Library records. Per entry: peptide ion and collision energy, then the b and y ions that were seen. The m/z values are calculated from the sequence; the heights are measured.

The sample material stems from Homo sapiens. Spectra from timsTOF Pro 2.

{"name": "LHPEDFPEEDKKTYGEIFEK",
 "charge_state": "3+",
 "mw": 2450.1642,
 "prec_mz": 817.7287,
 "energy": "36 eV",
 "MZ": [1101.018, 1052.491, 986.483, 958.439, 930.457, 885.435, 856.923, 783.875, 733.352, 592.273, 251.150],
 "I": [100, 37, 42, 6, 57, 54, 52, 46, 46, 14, 46],
 "ann": ["y18(2+)", "y17(2+)", "y8", "b16(2+)", "y15(2+)", "y7", "y14(2+)", "b13(2+)", "b12(2+)", "b5", "b2"]}

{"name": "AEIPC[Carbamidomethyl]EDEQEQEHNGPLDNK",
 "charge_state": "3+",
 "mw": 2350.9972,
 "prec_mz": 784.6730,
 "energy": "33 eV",
 "MZ": [1019.924, 894.443, 826.861, 769.348, 643.341, 512.246, 376.183],
 "I": [100, 43, 92, 25, 98, 64, 83],
 "ann": ["y17(2+)", "y8", "y14(2+)", "y13(2+)", "y6", "y9(2+)", "y3"]}

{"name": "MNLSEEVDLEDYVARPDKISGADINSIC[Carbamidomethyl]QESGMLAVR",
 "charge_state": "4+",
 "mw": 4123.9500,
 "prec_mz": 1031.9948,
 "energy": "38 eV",
 "MZ": [1488.219, 1431.677, 1388.161, 1294.650, 1263.618, 1150.534, 1132.554, 1109.538, 990.504, 862.445, 789.392, 733.403, 704.292, 646.370, 632.313, 589.349, 575.771, 575.249, 495.755, 458.309, 446.207, 359.175, 345.224],
 "I": [53, 30, 84, 52, 25, 35, 67, 53, 41, 33, 69, 59, 43, 100, 56, 26, 65, 41, 74, 50, 40, 60, 6],
 "ann": ["b27(2+)", "b26(2+)", "b25(2+)", "y24(2+)", "y11", "y10", "y21(2+)", "b19(2+)", "y9", "y8", "y14(2+)", "y7", "b6", "y6", "y11(2+)", "y5", "y10(2+)", "b5", "y9(2+)", "y4", "b4", "b3", "y3"]}

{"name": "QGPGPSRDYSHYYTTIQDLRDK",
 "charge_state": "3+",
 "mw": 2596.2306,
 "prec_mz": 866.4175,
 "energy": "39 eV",
 "MZ": [1252.653, 1089.590, 1033.964, 887.495, 855.879, 805.355, 795.374, 774.410, 754.831, 673.300, 646.352, 591.768, 531.325],
 "I": [25, 39, 52, 47, 60, 42, 49, 36, 100, 74, 31, 49, 44],
 "ann": ["y10", "y9", "b18(2+)", "y7", "b15(2+)", "b14(2+)", "b8", "y6", "b13(2+)", "b12(2+)", "y5", "b11(2+)", "y4"]}

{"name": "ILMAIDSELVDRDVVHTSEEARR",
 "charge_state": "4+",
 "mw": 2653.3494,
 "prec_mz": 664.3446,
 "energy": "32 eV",
 "MZ": [1062.536, 998.014, 848.422, 747.374, 744.396, 592.313, 493.244, 429.253, 402.257, 374.191, 227.175],
 "I": [77, 72, 46, 70, 8, 96, 100, 45, 31, 89, 81],
 "ann": ["b19(2+)", "b18(2+)", "y7", "y6", "b7", "y10(2+)", "y8(2+)", "b4", "y3", "y6(2+)", "b2"]}

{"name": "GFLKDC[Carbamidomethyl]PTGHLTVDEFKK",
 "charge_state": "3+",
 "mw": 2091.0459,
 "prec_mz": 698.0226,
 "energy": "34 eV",
 "MZ": [1371.727, 1173.626, 1116.605, 979.546, 976.456, 973.477, 944.485, 909.430, 887.943, 866.462, 835.896, 823.896, 771.375, 766.382, 765.414, 721.334, 686.367, 666.346, 664.327, 613.803, 587.317, 561.303, 558.806, 557.261, 551.319, 446.276, 422.276, 318.181, 276.163, 275.208],
 "I": [10, 22, 23, 26, 36, 28, 19, 42, 78, 21, 37, 54, 44, 37, 37, 33, 50, 15, 45, 51, 55, 38, 54, 49, 25, 29, 34, 41, 39, 100],
 "ann": ["y12", "y10", "y9", "y8", "b9", "b17(2+)", "y16(2+)", "b16(2+)", "y15(2+)", "y7", "b15(2+)", "y14(2+)", "b14(2+)", "y13(2+)", "y6", "b6", "y12(2+)", "y5", "b12(2+)", "b11(2+)", "y10(2+)", "b5", "y9(2+)", "b10(2+)", "y4", "b4", "y3", "b3", "y4(2+)", "y2"]}

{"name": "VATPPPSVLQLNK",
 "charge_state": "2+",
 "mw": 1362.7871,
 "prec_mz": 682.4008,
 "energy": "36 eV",
 "MZ": [1264.726, 1193.689, 1092.641, 995.588, 990.562, 898.536, 801.483, 714.451, 615.382, 563.319, 502.298, 272.160],
 "I": [39, 53, 64, 85, 46, 53, 52, 78, 100, 38, 45, 62],
 "ann": ["y12", "y11", "y10", "y9", "b10", "y8", "y7", "y6", "y5", "b6", "y4", "b3"]}

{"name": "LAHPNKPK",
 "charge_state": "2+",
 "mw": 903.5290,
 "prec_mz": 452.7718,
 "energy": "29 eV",
 "MZ": [791.452, 720.415, 661.378, 583.356, 533.283, 486.303, 372.261, 322.187, 244.166],
 "I": [51, 63, 43, 100, 66, 78, 78, 85, 96],
 "ann": ["y7", "y6", "b6", "y5", "b5", "y4", "y3", "b3", "y2"]}

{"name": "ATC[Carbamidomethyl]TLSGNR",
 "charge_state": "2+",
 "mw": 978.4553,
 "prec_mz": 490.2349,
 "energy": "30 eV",
 "MZ": [908.425, 807.378, 647.347, 546.299, 433.215, 346.183],
 "I": [53, 46, 83, 87, 100, 52],
 "ann": ["y8", "y7", "y6", "y5", "y4", "y3"]}